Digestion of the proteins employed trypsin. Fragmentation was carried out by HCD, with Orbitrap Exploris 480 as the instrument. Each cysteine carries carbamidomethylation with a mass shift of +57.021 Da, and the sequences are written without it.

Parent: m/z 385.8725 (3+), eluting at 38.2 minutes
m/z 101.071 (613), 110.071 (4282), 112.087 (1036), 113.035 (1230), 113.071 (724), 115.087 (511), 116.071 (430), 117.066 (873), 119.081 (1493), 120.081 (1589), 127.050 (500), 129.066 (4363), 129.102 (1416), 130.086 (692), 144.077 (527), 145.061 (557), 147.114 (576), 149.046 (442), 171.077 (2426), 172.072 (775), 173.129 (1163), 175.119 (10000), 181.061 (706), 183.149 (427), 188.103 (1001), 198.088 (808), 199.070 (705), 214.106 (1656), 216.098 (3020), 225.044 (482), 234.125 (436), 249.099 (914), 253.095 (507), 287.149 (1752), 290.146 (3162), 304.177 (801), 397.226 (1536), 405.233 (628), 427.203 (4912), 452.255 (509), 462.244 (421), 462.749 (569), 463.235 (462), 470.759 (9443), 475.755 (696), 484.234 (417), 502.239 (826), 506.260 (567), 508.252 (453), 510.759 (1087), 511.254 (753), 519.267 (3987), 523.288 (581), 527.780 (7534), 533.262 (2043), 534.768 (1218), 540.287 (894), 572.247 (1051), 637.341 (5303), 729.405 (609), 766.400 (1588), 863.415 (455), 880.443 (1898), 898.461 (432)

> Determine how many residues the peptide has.
9 residues long.

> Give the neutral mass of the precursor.
1154.596 Da, calculated as (m/z − 1.00728) × 3.

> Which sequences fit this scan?
TNFRPLHDR
Confidence in the match: 99%

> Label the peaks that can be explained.
175.12: y(1); 290.15: y(2); 427.20: y(3); 214.11: y(3)^2; 540.29: y(4); 637.34: y(5); 397.23: y(6)^2; 470.76: y(7)^2; 527.78: y(8)^2; 216.10: b(2); 519.27: b(4); 729.41: b(6); 462.24: y(7)-NH3^2; 198.09: b(2)-H2O; 199.07: b(2)-NH3; 502.24: b(4)-NH3; 188.10: a(2); 253.10: internal-HD; 304.18: internal-FR; 110.07: immonium H; 112.09: immonium R-NH3; 120.08: immonium F